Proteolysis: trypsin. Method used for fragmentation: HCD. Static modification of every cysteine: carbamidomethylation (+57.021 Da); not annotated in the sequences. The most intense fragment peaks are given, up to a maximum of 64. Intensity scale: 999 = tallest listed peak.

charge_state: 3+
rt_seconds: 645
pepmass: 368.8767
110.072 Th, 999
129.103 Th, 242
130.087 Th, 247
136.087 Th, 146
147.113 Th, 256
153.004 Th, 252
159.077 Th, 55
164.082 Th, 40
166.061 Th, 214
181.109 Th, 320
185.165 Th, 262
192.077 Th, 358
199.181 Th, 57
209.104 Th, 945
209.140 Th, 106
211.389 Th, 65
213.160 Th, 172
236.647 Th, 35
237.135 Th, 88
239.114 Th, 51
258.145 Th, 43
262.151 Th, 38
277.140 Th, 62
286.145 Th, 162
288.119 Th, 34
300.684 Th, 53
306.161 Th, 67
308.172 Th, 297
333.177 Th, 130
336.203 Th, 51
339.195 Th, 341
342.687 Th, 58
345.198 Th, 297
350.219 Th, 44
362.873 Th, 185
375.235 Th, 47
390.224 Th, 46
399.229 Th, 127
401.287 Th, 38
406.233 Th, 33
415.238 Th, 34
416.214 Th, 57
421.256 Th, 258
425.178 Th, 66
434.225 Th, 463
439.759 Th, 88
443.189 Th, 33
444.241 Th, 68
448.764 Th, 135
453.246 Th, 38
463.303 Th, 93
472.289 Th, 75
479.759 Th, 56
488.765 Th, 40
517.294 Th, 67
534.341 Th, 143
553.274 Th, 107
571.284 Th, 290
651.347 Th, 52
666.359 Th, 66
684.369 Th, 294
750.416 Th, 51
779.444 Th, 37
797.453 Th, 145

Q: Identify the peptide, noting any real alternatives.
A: AHVLIHTGEK (confidence 0.99)

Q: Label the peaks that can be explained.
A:
| m/z | ion |
|---|---|
| 110.072 | imm H |
| 129.103 | y1-18 |
| 130.087 | y1-17 |
| 147.113 | y1 |
| 159.077 | int TG |
| 181.109 | a2 |
| 185.165 | int VL-28 |
| 209.104 | b2 |
| 209.140 | int HV-28 |
| 213.160 | int VL |
| 237.135 | int HV |
| 239.114 | int HT |
| 258.145 | y2-18 |
| 277.140 | y5-18^2+ |
| 286.145 | y5^2+ |
| 288.119 | int TGE |
| 308.172 | b3 |
| 333.177 | y3 |
| 336.203 | b6^2+ |
| 342.687 | y6^2+ |
| 345.198 | y9^3+ |
| 350.219 | int HVL |
| 362.873 | precursor-18^3+ |
| 390.224 | y7-18^2+ |
| 399.229 | y7^2+ |
| 406.233 | b8-18^2+ |
| 415.238 | b8^2+ |
| 416.214 | y4-18 |
| 421.256 | b4 |
| 425.178 | int HTGE |
| 434.225 | y4 |
| 439.759 | y8-18^2+ |
| 448.764 | y8^2+ |
| 463.303 | int HVLI |
| 479.759 | b9^2+ |
| 517.294 | y9^2+ |
| 534.341 | b5 |
| 553.274 | y5-18 |
| 571.284 | y5 |
| 666.359 | y6-18 |
| 684.369 | y6 |
| 779.444 | y7-18 |
| 797.453 | y7 |